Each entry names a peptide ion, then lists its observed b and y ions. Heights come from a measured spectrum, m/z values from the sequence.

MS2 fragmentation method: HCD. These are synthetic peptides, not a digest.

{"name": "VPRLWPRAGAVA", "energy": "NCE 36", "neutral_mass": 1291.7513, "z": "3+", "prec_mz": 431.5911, "mass_to_charge": [189.123, 197.128, 326.700, 353.230, 453.277, 517.306, 544.320, 552.825, 597.349, 602.359, 641.373, 652.393, 749.446, 1033.605, 1104.642], "relInt": [6, 5, 6, 13, 22, 58, 6, 100, 16, 7, 13, 21, 7, 8, 8], "annotation": ["y2", "b2", "b5^2", "b3", "b7^2", "b9^2", "y6", "b10^2", "y11^2", "b11^2", "y7", "b5", "b6", "b9", "b10"]}

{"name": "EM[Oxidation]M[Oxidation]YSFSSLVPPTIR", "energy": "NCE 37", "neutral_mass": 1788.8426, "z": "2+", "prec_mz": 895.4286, "mass_to_charge": [175.119, 277.085, 288.203, 389.251, 424.121, 486.303, 583.356, 682.425, 795.509, 882.541, 969.573, 1116.641, 1203.673, 1366.737], "relInt": [13, 9, 3, 1, 5, 6, 100, 12, 6, 10, 21, 15, 17, 7], "annotation": ["y1", "b2", "y2", "y3", "b3", "y4", "y5", "y6", "y7", "y8", "y9", "y10", "y11", "y12"]}

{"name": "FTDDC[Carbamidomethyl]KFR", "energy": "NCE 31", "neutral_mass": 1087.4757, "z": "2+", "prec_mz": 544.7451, "mass_to_charge": [175.119, 249.123, 305.660, 322.187, 363.174, 364.150, 420.687, 450.282, 471.211, 479.177, 610.313, 639.208, 725.340, 767.303, 840.367, 914.371, 941.415], "relInt": [12, 20, 11, 14, 13, 3, 26, 10, 70, 4, 34, 1, 36, 1, 100, 2, 42], "annotation": ["y1", "b2", "y4^2", "y2", "y5^2", "b3", "y6^2", "y3", "y7^2", "b4", "y4", "b5", "y5", "b6", "y6", "b7", "y7"]}

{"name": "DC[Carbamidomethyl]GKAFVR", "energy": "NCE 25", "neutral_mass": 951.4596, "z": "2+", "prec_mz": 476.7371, "mass_to_charge": [175.119, 274.187, 276.065, 333.086, 339.208, 419.224, 421.256, 492.293, 532.218, 620.388, 677.409, 778.355], "relInt": [14, 2, 17, 6, 11, 100, 11, 40, 3, 7, 44, 3], "annotation": ["y1", "y2", "b2", "b3", "y6^2", "y7^2", "y3", "y4", "b5", "y5", "y6", "b7"]}

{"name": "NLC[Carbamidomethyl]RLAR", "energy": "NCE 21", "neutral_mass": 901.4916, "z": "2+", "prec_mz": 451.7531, "mass_to_charge": [175.119, 228.134, 338.190, 359.240, 388.165, 394.732, 544.266, 657.350, 728.387], "relInt": [100, 29, 9, 15, 8, 17, 13, 8, 94], "annotation": ["y1", "b2", "y5^2", "y3", "b3", "y6^2", "b4", "b5", "b6"]}

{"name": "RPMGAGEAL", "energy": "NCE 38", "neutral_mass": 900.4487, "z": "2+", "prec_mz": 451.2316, "mass_to_charge": [132.102, 203.139, 254.161, 350.166, 385.202, 442.223, 513.260, 570.282, 699.324, 770.361], "relInt": [51, 17, 5, 2, 2, 7, 9, 27, 100, 12], "annotation": ["y1", "y2", "b2", "b7^2", "b3", "b4", "b5", "b6", "b7", "b8"]}

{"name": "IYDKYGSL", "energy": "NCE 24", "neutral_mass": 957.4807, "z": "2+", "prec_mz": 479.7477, "mass_to_charge": [132.102, 219.134, 277.155, 392.182, 423.206, 439.219, 567.314, 682.341, 683.340, 740.361, 827.393, 845.404], "relInt": [9, 2, 22, 2, 2, 3, 5, 100, 29, 1, 8, 79], "annotation": ["y1", "y2", "b2", "b3", "y7^2", "y4", "y5", "y6", "b5", "b6", "b7", "y7"]}

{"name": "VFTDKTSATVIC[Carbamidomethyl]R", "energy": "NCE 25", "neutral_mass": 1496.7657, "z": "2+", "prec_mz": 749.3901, "mass_to_charge": [175.119, 247.144, 335.150, 348.192, 448.234, 463.219, 518.284, 547.302, 575.798, 591.314, 626.322, 648.350, 692.361, 699.856, 719.387, 779.393, 806.419, 850.430, 907.467, 951.478, 1035.562, 1050.547, 1150.589, 1163.631, 1251.636], "relInt": [15, 40, 11, 7, 18, 16, 28, 8, 17, 15, 85, 26, 19, 30, 23, 8, 61, 7, 100, 5, 19, 9, 16, 5, 24], "annotation": ["y1", "b2", "y2", "b3", "y3", "b4", "y9^2", "y4", "y10^2", "b5", "y11^2", "y5", "b6", "y12^2", "y6", "b7", "y7", "b8", "y8", "b9", "y9", "b10", "y10", "b11", "y11"]}